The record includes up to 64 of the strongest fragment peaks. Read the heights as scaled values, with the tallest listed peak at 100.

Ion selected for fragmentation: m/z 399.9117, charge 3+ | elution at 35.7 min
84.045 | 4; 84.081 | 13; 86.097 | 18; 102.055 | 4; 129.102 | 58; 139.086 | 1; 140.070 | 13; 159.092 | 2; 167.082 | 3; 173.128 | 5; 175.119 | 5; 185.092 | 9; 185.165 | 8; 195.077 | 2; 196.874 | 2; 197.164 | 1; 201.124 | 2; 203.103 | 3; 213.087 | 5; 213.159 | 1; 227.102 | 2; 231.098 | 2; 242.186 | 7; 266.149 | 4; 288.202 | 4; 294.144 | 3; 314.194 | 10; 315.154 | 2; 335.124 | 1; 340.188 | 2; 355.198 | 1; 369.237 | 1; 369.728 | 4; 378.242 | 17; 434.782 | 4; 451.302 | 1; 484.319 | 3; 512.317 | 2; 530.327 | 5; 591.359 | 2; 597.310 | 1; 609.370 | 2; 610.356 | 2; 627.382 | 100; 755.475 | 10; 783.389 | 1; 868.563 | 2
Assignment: ETVIKPELIR
Posterior probability: 0.99
Competing matches: n/a
Molecular formula: C54H96N14O16
Precursor mass error: +0.3 ppm
Cleavages seen: 7 of 9
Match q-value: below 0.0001
Measured neutral mass: 1196.713 Da
Order taken from the database: E1-T2, E7-L8
Fragment assignments:
84.045 | 4 = immonium E-18; 84.081 | 13 = immonium K-17; 86.097 | 18 = immonium L/I; 102.055 | 4 = a1; 129.102 | 58 = unassigned; 139.086 | 1 = unassigned; 140.070 | 13 = unassigned; 159.092 | 2 = unassigned; 167.082 | 3 = unassigned; 173.128 | 5 = internal TV-28; 175.119 | 5 = y1; 185.092 | 9 = unassigned; 185.165 | 8 = internal VI-28; 195.077 | 2 = unassigned; 196.874 | 2 = unassigned; 197.164 | 1 = unassigned; 201.124 | 2 = internal TV; 203.103 | 3 = a2; 213.087 | 5 = b2-18; 213.159 | 1 = internal VI; 227.102 | 2 = internal PE; 231.098 | 2 = b2; 242.186 | 7 = internal IK; 266.149 | 4 = unassigned; 288.202 | 4 = y2; 294.144 | 3 = unassigned; 314.194 | 10 = y5^2+; 315.154 | 2 = unassigned; 335.124 | 1 = unassigned; 340.188 | 2 = internal PEL; 355.198 | 1 = internal KPE; 369.237 | 1 = y6-18^2+; 369.728 | 4 = y6-17^2+; 378.242 | 17 = y6^2+; 434.782 | 4 = y7^2+; 451.302 | 1 = unassigned; 484.319 | 3 = y8^2+; 512.317 | 2 = b9^2+; 530.327 | 5 = y4; 591.359 | 2 = unassigned; 597.310 | 1 = unassigned; 609.370 | 2 = y5-18; 610.356 | 2 = y5-17; 627.382 | 100 = y5; 755.475 | 10 = y6; 783.389 | 1 = unassigned; 868.563 | 2 = y7

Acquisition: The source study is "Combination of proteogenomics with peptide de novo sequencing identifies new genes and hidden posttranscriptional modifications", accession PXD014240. The sample is from Sordaria macrospora. The sample: strain: R19027 (wild type); genotype: wild type; genome: PRJNA391581; material: mycelium; time: 7 days; medium: BMM liquid medium; method: trypsin digestion, pH 8. Protease used: trypsin.